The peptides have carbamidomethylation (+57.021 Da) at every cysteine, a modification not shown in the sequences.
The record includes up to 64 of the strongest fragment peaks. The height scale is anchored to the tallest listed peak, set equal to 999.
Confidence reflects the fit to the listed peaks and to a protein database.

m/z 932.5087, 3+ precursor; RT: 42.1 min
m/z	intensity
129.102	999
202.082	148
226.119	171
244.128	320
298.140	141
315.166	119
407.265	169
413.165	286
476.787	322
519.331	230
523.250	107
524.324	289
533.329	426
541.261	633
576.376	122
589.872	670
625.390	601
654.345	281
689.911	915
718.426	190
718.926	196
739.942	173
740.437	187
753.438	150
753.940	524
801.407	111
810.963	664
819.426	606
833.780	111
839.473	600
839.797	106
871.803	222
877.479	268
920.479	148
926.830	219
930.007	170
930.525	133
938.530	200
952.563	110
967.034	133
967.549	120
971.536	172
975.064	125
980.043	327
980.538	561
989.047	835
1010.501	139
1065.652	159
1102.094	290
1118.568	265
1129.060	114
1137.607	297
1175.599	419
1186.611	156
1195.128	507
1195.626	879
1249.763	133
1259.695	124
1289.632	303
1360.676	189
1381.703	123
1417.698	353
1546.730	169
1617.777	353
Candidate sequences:
  SNAPRVKAKIIAEGANGPTTPEADKIF (secure, 99%)
Elemental formula: C123H203N35O39
Theoretical neutral mass: 2794.4977 Da
Matched intensity: 80%
Bonds covered: 16 of 26
Neutral mass: 2794.504 Da
Labelled peaks: {"b2": 202.08, "int DK": 244.13, "int PEA": 298.14, "int ADK": 315.17, "y3": 407.27, "int PEAD": 413.17, "b9 2+": 476.79, "b10-H2O 2+": 524.32, "b10 2+": 533.33, "int PEADK": 541.26, "b11 2+": 589.87, "b12 2+": 625.39, "int PEADKI": 654.35, "b13 2+": 689.91, "b14 2+": 718.43, "b14 2+ M+1": 718.93, "b7": 753.44, "b15 2+": 753.94, "y7-H2O": 801.41, "b16 2+": 810.96, "y7": 819.43, "b17 2+": 839.47, "y8": 920.48, "precursor-NH3 3+": 926.83, "b19-NH3 2+": 930.01, "b19 2+": 938.53, "b9": 952.56, "b20-H2O 2+": 980.04, "b20-NH3 2+": 980.54, "b20 2+": 989.05, "b10": 1065.65, "b22 2+": 1102.09, "y10": 1118.57, "b23 2+": 1137.61, "y11": 1175.60, "b24-NH3 2+": 1186.61, "b24 2+": 1195.13, "b24 2+ M+1": 1195.63, "b12": 1249.76, "y12": 1289.63, "y13": 1360.68, "y14": 1417.70, "y15": 1546.73, "y16": 1617.78}

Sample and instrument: Biological source: Homo sapiens. Note that fragmentation was by HCD.